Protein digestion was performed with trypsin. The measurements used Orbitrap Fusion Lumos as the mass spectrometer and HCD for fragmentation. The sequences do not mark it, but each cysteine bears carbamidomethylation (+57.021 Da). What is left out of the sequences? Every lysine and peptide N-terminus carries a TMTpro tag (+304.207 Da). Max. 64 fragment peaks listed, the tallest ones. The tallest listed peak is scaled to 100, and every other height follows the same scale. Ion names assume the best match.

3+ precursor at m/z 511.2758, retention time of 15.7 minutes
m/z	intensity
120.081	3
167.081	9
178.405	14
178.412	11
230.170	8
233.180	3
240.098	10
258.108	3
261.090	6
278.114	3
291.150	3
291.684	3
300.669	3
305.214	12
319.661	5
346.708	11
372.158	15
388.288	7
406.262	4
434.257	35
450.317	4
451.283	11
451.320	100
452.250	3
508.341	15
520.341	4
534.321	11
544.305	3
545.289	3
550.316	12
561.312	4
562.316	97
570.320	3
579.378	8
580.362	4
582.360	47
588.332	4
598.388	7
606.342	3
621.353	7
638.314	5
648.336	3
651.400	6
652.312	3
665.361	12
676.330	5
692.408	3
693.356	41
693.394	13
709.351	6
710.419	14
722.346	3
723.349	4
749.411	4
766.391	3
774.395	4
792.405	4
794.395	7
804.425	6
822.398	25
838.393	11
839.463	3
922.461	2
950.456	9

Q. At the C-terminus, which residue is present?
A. Lysine, written K.

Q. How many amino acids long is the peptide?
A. Length: 7 residues.

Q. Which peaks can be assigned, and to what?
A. {"240.10": "internal-EQ-H2O", "258.11": "internal-EQ", "261.09": "internal-ME", "291.68": "y2++", "305.21": "cleaved tag", "406.26": "a1", "434.26": "b1", "451.32": "y1", "534.32": "a2", "544.31": "b2-H2O", "545.29": "b2-NH3", "562.32": "b2", "582.36": "y2", "665.36": "a3", "676.33": "b3-NH3", "692.41": "y3-H2O", "693.36": "b3", "693.39": "y3-NH3", "710.42": "y3", "822.40": "b4", "839.46": "y4", "922.46": "a5", "950.46": "b5"}

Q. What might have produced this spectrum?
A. EQMEQMK, 99%

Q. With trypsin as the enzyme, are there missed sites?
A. Missed sites: 0.

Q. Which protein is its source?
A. Protein FAM50A (FAM50A, Q14320), residues 26 to 32.

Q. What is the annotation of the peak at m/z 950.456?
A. Assignment for m/z 950.456: b5, i.e. the first 5 residues (EQMEQ), charge 1+.